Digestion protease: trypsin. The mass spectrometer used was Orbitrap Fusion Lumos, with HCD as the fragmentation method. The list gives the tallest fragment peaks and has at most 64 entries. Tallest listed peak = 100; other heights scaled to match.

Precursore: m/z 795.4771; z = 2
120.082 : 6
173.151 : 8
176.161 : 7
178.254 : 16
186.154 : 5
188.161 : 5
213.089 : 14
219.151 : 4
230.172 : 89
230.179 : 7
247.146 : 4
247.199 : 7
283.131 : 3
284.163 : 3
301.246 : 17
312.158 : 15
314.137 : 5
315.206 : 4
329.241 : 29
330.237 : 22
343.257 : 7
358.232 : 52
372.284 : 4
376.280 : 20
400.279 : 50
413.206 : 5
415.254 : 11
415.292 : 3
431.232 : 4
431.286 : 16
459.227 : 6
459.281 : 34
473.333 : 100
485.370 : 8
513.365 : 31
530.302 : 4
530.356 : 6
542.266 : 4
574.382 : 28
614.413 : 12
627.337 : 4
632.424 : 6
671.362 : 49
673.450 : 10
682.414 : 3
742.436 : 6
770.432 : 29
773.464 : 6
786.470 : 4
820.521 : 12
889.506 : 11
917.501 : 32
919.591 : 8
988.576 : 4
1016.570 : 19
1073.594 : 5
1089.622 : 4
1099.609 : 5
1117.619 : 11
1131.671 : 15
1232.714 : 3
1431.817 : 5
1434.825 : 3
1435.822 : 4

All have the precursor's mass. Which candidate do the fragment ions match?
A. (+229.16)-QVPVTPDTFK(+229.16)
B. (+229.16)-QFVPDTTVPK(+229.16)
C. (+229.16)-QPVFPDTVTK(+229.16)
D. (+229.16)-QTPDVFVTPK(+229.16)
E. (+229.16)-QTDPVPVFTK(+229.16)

D, which is (+229.16)-QTPDVFVTPK(+229.16).

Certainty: high, 99%
Labelled peaks: 376.280 (y1); 473.333 (y2); 574.382 (y3); 673.450 (y4); 820.521 (y5); 919.591 (y6); 1131.671 (y8); 1232.714 (y9); 358.232 (b1); 459.281 (b2); 671.362 (b4); 770.432 (b5); 917.501 (b6); 1016.570 (b7); 1117.619 (b8); 1099.609 (b8-H2O); 330.237 (a1); 431.286 (a2); 742.436 (a5); 889.506 (a6); 988.576 (a7); 1089.622 (a8); 786.470 (parent-H2O++); 213.089 (PD internal); 219.151 (VF-CO internal); 247.146 (VF internal); 312.158 (PDV internal); 314.137 (TPD internal); 413.206 (TPDV internal); 459.227 (PDVF internal); 120.082 (imm. F); 230.172 (whole tag)